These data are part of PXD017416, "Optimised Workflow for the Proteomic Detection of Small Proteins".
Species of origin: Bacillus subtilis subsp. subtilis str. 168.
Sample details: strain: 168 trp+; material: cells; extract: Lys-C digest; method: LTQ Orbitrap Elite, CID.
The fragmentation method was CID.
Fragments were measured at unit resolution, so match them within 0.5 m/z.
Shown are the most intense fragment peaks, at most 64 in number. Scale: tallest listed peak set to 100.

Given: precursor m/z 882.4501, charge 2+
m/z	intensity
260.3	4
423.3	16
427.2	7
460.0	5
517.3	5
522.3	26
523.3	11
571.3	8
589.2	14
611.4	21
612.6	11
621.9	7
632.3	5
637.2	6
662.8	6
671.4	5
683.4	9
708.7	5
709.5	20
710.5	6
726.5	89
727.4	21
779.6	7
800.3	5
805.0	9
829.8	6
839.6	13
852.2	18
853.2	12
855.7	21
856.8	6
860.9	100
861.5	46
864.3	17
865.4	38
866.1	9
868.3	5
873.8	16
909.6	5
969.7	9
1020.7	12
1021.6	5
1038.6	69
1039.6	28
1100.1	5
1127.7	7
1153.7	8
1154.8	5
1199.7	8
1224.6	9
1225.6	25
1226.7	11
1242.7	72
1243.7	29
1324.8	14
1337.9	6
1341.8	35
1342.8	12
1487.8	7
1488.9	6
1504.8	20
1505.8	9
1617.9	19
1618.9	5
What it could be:
#1 [Carbamyl]-LNRLADENSADVYLK (prob. 0.85)
Explained intensity: 62%; Cleavages seen: 10 of 14; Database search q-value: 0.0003; From protein: Cysteine synthase (cysK, P37887); Residues: 20-34; Protein's organism: Bacillus subtilis; Measured neutral mass: 1762.886 Da
What each peak is: y2 at 260.3 | y3 at 423.3 | b3 at 427.2 | y4 or b4-18 at 522.3 | b5 at 611.4 | b11^2 at 621.9 | b12^2 at 671.4 | b6-17 at 709.5 | b6-17 M+1 at 710.5 | b6 at 726.5 | b6 M+1 at 727.4 | b7 at 855.7 | b7 M+1 at 856.8 | precursor-18^2 at 873.8 | y8 at 909.6 | y9-18 at 1020.7 | y9 at 1038.6 | y9 M+1 at 1039.6 | b10 at 1127.7 | y10 at 1153.7 | y10 M+1 at 1154.8 | y11 at 1224.6 | b11-17 at 1225.6 | b11-17 M+1 at 1226.7 | b11 at 1242.7 | b11 M+1 at 1243.7 | y12 at 1337.9 | b12 at 1341.8 | b12 M+1 at 1342.8 | b13-17 at 1487.8 | b13-17 M+1 at 1488.9 | b13 at 1504.8 | b13 M+1 at 1505.8 | b14 at 1617.9 | b14 M+1 at 1618.9